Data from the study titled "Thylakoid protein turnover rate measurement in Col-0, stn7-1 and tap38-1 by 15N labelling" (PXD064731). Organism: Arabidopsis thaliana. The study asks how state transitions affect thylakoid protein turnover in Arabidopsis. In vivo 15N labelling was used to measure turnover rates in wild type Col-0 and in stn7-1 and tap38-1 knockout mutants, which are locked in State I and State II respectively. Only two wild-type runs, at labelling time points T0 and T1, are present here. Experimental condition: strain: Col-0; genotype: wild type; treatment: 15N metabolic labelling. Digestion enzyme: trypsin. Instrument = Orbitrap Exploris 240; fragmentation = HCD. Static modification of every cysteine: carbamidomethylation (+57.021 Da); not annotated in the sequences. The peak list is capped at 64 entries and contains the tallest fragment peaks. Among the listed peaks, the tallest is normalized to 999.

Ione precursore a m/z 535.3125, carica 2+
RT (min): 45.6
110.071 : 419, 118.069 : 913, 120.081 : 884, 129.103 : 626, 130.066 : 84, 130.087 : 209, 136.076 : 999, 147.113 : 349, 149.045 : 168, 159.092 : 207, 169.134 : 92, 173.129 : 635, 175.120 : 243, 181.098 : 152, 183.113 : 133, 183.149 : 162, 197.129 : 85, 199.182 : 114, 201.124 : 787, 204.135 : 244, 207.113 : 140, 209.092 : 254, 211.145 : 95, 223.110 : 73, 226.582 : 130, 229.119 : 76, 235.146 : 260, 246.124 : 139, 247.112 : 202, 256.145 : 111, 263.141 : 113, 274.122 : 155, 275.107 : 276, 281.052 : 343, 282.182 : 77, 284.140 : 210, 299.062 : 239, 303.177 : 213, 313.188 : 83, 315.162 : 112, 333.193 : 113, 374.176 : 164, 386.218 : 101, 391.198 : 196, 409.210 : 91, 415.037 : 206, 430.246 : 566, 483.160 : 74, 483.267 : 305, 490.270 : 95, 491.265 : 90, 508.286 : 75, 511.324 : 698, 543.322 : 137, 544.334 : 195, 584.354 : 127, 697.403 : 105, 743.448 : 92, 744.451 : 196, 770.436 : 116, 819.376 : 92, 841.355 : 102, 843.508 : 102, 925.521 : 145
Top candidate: EPVTVIPWK isolated at M+1 [very likely, 90%]
PTMs: none
Calculated mass: 1067.6015 Da
Explained intensity: 19%
Cleavages seen: 4 of 8
Ion assignments: 147.11 y1, 333.19 y2, 430.25 y3, 743.45 y6, 129.10 y1-H2O, 130.09 y1-NH3, 313.19 y5-NH3 2+, 209.09 b2-H2O, 409.21 b4-H2O, 159.09 immonium W, 744.45 y6 13C